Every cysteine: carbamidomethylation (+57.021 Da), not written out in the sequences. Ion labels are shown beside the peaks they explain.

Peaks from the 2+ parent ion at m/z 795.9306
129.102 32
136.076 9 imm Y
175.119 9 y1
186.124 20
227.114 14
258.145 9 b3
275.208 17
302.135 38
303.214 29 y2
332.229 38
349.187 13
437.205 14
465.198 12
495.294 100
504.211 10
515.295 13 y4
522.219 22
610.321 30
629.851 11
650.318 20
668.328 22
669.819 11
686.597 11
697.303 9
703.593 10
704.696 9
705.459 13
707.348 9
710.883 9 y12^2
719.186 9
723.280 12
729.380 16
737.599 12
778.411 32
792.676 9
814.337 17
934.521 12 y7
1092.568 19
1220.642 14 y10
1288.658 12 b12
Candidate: VASLQSAYQKPDKR [99%]
Modifications: none; Monoisotopic mass: 1589.8526 Da; Precursor error: -3.7 ppm; Matched intensity: 16%; Bond coverage: 7 of 13; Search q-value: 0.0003; Order not shown by the fragments: V1-A2, Q5-A7, Y8-K10, P11-D12

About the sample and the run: Cleavage enzyme: trypsin. Which instrument and fragmentation? LTQ Orbitrap Elite and HCD.